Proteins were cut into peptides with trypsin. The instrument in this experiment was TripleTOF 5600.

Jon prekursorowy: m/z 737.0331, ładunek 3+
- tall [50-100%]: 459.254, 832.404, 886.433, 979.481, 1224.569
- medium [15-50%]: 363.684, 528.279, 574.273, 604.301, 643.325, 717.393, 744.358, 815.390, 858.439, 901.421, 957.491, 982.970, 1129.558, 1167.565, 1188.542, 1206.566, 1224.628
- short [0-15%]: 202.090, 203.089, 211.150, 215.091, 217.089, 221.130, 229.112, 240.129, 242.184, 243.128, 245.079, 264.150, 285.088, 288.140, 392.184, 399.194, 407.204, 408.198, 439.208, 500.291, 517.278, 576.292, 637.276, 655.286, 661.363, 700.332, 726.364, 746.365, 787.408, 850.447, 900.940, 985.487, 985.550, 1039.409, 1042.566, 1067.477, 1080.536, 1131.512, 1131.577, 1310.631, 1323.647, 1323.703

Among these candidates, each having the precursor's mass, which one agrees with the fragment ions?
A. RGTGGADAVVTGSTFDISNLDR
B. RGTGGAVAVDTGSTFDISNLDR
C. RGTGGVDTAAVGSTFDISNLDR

It is C, RGTGGVDTAAVGSTFDISNLDR.

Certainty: 99%
Peak annotations:
- 886.433: b10
- 1224.569: y11
- 979.481: y8
- 832.404: y7
- 815.390: b9
- 744.358: b8
- 717.393: y6
- 604.301: y5
- 858.439: a10
- 1167.565: y10
- 643.325: b7
- 528.279: b6
- 1206.566: y11-18
- 1129.558: b13
- 363.684: b8-18^2
- 500.291: a6
- 726.364: b8-18
- 399.194: b9-18^2
- 1080.536: y9
- 517.278: y4
- 985.487: b11
- 408.198: b9^2
- 1323.647: y12